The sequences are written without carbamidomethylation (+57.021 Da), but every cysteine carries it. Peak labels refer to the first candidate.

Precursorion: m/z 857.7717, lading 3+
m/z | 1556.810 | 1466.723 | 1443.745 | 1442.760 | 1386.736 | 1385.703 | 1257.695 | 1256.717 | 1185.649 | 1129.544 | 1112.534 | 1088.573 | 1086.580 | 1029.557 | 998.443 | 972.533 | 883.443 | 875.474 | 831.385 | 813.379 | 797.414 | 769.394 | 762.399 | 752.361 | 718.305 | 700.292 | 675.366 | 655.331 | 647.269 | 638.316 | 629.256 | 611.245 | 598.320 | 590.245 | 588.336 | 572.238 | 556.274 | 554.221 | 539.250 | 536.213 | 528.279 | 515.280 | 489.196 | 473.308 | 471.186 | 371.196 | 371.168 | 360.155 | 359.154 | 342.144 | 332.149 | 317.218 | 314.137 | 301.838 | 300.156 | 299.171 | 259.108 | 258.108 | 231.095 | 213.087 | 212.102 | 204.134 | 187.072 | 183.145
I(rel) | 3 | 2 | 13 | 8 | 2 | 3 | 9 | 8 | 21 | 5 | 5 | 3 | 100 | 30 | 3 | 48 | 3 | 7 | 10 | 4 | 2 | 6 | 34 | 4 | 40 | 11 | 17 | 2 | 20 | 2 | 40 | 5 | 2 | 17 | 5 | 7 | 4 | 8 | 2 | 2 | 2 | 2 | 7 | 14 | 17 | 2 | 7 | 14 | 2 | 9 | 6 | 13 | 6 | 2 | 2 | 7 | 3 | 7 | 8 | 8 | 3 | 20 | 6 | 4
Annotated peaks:
204.134  y2 +GK
317.218  y3 +I
473.308  y5 +GV
588.336  y6 +D
675.366  y7 +S
762.399  y8 +S
875.474  y9 +L
972.533  y10 +P
1029.557  y11 +G
515.280  y11^2+
1086.580  y12 +G
1185.649  y13 +V
1442.760  y16 +GEA
259.108  b2 +[-17.0265]-QF
360.155  b3 +T
489.196  b4 +E
590.245  b5 +T
647.269  b6 +G
718.305  b7 +A
831.385  b8 +I
1129.544  b11 +GQI
342.144  b3-18
471.186  b4-18
572.238  b5-18
629.256  b6-18
700.292  b7-18
813.379  b8-18
998.443  b10-18
1112.534  b11-17
187.072  int. GE
212.102  int. GGP
213.087  int. TE-18
231.095  int. TE
258.108  int. GEA
299.171  int. IGQ
300.156  int. IGE
359.154  int. ETGA
Candidate peptides:
  [-17.0265]-QFTETGAIGQIGEAVGGPLSSDGVIGK	99%
Calculated monoisotopic mass: 2570.2864 Da | Intensity explained: 83% | Bond coverage: 19 of 26 | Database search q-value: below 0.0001 | Protein's organism: Sordaria macrospora | Observed mass: 2570.293 Da

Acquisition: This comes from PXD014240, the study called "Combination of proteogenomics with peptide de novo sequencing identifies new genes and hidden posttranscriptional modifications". The sample derives from Sordaria macrospora. Enzyme used for proteolysis: trypsin.